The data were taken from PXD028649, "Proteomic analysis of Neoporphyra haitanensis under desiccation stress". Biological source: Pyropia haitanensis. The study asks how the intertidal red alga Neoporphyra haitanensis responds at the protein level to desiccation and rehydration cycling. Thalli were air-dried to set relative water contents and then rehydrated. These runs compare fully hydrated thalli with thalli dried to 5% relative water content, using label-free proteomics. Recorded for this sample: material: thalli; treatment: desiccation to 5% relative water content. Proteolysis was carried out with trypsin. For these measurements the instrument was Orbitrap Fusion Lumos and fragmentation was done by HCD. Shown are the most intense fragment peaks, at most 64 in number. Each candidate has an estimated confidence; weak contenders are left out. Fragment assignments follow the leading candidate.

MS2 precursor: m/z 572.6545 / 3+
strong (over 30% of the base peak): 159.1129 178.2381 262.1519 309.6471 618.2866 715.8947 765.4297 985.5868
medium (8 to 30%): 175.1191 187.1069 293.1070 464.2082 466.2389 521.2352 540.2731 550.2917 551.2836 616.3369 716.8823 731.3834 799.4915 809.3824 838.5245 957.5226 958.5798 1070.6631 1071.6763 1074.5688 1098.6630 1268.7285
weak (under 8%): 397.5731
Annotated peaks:
  175.1191 y(1)
  262.1519 y(2)
  464.2082 y(4)
  521.2352 y(5)
  618.2866 y(6)
  309.6471 y(6)++
  1074.5688 y(10)
  715.8947 y(13)++
  765.4297 y(14)++
  187.1069 b(2)
  838.5245 b(8)
  985.5868 b(9)
  1098.6630 b(10)
  159.1129 a(2)
Proposed peptide: SVVSLRPVFLPGSDSR, probability 99%
PTMs: none
Molecular formula: C76H126N22O23
Precursor error: +2.9 ppm
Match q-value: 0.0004
From protein: Uncharacterized protein (I4F81_012281, A0ACC3CIH6)
Neutral mass: 1714.942 Da